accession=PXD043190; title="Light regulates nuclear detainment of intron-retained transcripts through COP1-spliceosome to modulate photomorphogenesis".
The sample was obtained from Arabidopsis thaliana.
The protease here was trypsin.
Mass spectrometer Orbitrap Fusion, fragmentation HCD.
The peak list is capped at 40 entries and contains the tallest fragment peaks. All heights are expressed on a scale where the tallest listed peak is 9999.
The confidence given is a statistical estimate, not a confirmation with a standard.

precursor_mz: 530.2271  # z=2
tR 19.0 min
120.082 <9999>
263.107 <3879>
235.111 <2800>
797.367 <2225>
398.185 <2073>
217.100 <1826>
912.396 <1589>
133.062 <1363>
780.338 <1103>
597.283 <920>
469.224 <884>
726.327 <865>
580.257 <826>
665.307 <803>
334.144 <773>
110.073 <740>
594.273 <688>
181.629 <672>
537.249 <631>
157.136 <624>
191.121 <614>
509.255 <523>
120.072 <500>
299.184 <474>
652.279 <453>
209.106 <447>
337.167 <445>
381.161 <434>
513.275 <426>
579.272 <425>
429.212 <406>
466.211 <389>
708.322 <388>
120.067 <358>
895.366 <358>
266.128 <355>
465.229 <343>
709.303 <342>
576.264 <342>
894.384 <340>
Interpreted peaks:
y1 +N	133.062
y4 +HGA	398.185
y5 +A	469.224
y6 +Q	597.283
y7 +E	726.327
y8 +A	797.367
y9 +D	912.396
b2 +FD	263.107
b3 +A	334.144
y4-17	381.161
y6-17	580.257
y7-18	708.322
y7-17	709.303
y8-17	780.338
y9-18	894.384
y9-17	895.366
int. AH	209.106
int. AHG	266.128
int. QAH	337.167
int. EQAH	466.211
immonium H	110.073
immonium F	120.082
Call: FDAEQAHGAN - 99%
Modifications: none | Elemental formula: C44H62N14O17 | Theoretical neutral mass: 1058.4417 Da | Cleavages seen: 7 of 9 | Precursor neutral mass: 1058.440 Da | Peptide ends: one end was not made by the enzyme | Order not shown by the fragments: H7-A9